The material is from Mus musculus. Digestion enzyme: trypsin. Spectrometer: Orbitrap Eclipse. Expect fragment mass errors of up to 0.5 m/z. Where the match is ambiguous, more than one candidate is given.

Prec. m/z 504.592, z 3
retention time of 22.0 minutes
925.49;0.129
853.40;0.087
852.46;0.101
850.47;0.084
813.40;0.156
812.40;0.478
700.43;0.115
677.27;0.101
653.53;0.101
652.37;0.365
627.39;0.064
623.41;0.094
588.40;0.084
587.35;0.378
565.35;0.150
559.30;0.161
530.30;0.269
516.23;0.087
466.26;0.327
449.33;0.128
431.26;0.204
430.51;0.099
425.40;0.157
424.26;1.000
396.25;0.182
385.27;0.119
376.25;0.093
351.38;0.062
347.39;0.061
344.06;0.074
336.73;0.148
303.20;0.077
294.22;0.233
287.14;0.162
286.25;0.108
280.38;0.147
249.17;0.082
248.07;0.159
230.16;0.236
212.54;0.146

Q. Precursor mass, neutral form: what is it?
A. Neutral mass: 1510.754 Da; formula: (m/z − 1.00728) × 3.

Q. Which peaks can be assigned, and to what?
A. 303.20 is y3 | 466.26 is y4 | 565.35 is y5 | 652.37 is y6 | 812.40 is y7 | 925.49 is y8 | 287.14 is b1 | 424.26 is b2 | 587.35 is b3 | 294.22 is b3^2+ | 700.43 is b4 | 396.25 is a2 | 559.30 is a3 | 425.40 is b2 isotope | 588.40 is b3 isotope | 653.53 is y6 isotope | 813.40 is y7 isotope

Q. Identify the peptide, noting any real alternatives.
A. (+229.16)-GHYLC(+57.02)SVYGAR
Match probability: 99%

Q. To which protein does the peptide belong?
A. Dehydrogenase/reductase SDR family member 1 (Dhrs1, Q99L04), residues 126 to 136.

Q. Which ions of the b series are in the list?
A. b1, b2, b3 and b4.